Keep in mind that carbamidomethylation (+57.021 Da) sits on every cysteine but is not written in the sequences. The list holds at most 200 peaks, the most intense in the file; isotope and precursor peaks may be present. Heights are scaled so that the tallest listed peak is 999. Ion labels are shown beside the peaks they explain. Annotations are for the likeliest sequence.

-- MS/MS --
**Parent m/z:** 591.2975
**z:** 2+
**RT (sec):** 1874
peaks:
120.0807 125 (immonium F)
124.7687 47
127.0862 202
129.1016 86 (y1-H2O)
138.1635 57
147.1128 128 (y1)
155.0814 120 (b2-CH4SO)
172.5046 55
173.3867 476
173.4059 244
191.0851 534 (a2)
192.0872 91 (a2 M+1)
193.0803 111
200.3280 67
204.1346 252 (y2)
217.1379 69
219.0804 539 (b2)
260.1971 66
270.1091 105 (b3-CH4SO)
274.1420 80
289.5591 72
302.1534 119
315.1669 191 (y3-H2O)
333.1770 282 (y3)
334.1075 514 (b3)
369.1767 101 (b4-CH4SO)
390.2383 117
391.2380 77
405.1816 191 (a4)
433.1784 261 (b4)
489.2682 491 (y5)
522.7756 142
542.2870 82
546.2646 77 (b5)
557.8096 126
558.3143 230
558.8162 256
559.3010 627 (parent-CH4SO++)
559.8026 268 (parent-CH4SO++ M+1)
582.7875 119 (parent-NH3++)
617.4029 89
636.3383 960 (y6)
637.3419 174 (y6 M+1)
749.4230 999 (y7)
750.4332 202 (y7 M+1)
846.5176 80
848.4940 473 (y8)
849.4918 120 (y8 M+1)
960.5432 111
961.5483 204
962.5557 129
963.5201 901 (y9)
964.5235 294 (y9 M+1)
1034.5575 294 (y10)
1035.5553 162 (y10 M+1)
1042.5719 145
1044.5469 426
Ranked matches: {"M(ox)ADVLFGVEGK": "very high"}
Modified residues: oxidation on M1; Formula: C52H84N12O17S; Mass error: +0.5 ppm; Explained intensity: 71%; Bond coverage: 9 of 10; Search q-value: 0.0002; Protein match: Proline--tRNA ligase (proS, A0A0D8FWE4); Protein positions: 89-99; Measured neutral mass: 1180.580 Da; Residues whose order the peaks leave open: G7-V8

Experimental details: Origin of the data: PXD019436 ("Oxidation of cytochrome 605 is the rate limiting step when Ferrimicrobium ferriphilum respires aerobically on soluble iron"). The sample comes from Ferrimicrobium acidiphilum DSM 19497. Sample conditions: run type: fraction series; strain: DSM 19497; material: cells; fraction: basic reverse phase fraction 07. Digested with trypsin. Which instrument and fragmentation? Orbitrap Fusion and HCD.